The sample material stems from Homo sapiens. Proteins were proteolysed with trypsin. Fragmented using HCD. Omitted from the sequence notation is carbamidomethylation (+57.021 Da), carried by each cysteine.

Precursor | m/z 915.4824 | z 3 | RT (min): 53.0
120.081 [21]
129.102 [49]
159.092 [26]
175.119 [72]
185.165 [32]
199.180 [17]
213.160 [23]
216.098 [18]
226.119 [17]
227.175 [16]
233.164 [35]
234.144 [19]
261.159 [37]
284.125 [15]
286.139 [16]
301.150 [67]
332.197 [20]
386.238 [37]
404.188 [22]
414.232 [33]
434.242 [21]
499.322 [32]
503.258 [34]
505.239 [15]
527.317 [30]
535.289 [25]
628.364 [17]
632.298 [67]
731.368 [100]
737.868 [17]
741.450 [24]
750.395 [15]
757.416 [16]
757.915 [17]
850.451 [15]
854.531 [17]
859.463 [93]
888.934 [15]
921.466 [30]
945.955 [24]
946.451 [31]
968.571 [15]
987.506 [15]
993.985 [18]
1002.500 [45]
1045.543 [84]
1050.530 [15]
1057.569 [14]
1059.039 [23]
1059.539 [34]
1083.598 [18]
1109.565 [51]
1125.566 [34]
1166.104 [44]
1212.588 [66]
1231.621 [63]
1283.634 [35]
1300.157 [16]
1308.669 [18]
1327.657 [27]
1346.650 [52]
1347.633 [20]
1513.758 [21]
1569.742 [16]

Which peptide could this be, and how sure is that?
KGDILTLLNSTNKDWWKVEVNDR
Confidence: 99%

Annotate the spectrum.
175.119 y1
404.188 y3
503.258 y4
632.298 y5
731.368 y6
859.463 y7
1045.543 y8
1231.621 y9
1346.650 y10
737.868 y11²⁺
888.934 y14²⁺
945.955 y15²⁺
1002.500 y16²⁺
1059.039 y17²⁺
1109.565 y18²⁺
1166.104 y19²⁺
1308.669 y22²⁺
301.150 b3
414.232 b4
527.317 b5
628.364 b6
741.450 b7
854.531 b8
968.571 b9
757.416 b14²⁺
850.451 b15²⁺
993.985 y16-NH3²⁺
1050.530 y17-NH3²⁺
1300.157 y22-NH3²⁺
284.125 b3-NH3
386.238 a4
499.322 a5
199.180 int(IL-CO)
216.098 int(TN)
227.175 int(IL)
286.139 int(GDI)
159.092 imm. W
757.915 b14²⁺ iso1
946.451 y15²⁺ iso1
1059.539 y17²⁺ iso1

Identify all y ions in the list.
y1, y3, y4, y5, y6, y7, y8, y9, y10, y11, y14, y15, y16, y17, y18, y19 and y22.

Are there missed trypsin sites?
3 left uncut: after K1, K13 and K17.

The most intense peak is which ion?
m/z 731.368 is assigned as y6, that is, the last 6 residues (VEVNDR), charge 1+.